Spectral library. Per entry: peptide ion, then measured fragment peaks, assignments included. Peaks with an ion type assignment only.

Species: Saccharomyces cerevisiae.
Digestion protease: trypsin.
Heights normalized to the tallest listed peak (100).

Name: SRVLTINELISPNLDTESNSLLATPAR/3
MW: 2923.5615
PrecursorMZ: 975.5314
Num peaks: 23
343.205 44 b3
440.211 29 int. PNLD
444.251 29 y4
456.293 26 b4
457.257 16 b8^2
515.285 68 y10^2
515.297 59 y5
628.378 100 y6
670.422 47 b6
741.454 19 y7
784.470 29 b7
828.501 21 y8
840.925 20 y16-18^2
884.445 31 y17-18^2
913.508 91 b8
942.531 61 y9
1026.589 98 b9
1029.565 92 y10
1139.680 83 b10
1226.714 36 b11
1259.638 32 y12
1698.871 46 y16
2582.374 19 b24
Probability correct: 99%